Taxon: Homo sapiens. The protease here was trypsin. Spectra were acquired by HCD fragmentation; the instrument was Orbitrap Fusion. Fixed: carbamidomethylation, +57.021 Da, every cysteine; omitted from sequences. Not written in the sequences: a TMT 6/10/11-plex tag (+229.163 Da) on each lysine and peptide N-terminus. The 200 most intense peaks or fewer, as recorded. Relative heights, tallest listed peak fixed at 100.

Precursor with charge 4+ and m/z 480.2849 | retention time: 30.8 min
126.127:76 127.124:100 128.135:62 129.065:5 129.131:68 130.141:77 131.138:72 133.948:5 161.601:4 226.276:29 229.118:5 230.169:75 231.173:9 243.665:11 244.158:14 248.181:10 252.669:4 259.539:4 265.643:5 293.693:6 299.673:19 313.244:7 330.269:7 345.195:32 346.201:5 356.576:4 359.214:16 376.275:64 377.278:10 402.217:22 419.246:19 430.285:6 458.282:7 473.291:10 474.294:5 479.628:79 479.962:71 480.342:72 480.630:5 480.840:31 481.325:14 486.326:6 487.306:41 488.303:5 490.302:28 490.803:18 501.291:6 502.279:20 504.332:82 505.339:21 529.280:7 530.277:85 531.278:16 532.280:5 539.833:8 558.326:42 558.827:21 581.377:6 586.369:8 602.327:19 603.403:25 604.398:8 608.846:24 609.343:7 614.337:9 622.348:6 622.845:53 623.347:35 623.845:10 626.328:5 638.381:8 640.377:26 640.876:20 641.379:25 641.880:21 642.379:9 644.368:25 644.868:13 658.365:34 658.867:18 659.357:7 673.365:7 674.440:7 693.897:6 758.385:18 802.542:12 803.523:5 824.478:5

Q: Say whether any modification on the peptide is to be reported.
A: Yes, namely deamidation on N1.

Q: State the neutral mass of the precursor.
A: Neutral mass = 4 × (m/z − 1.00728) = 1917.110 Da.

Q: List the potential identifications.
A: N(deam)GQIDKEAVQK
Confidence: very high

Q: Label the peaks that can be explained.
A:
126.127 → tag reporter
127.124 → tag reporter
128.135 → tag reporter
129.131 → tag reporter
130.141 → tag reporter
131.138 → tag reporter
229.118 → int ID
230.169 → whole tag
231.173 → whole tag 13C
244.158 → y2-NH3(2+)
252.669 → y2(2+)
293.693 → y3-NH3(2+)
345.195 → b1
346.201 → b1 13C
376.275 → y1
377.278 → y1 13C
402.217 → b2
473.291 → int DK
474.294 → int DK 13C
486.326 → y2-H2O
487.306 → y2-NH3
502.279 → a3
504.332 → y2
505.339 → y2 13C
530.277 → b3
531.278 → b3 13C
532.280 → b3 13C2
558.326 → b6(2+)
558.827 → b6(2+) 13C
586.369 → y3-NH3
603.403 → y3
614.337 → b7-NH3(2+)
622.845 → b7(2+)
623.347 → b7(2+) 13C
623.845 → b7(2+) 13C2
626.328 → b4-NH3
638.381 → y7(2+)
658.365 → b8(2+)
658.867 → b8(2+) 13C
673.365 → int DKEA
674.440 → y4
758.385 → b5

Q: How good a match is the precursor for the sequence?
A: From the calculated m/z, 480.2858, an error of -1.8 ppm follows.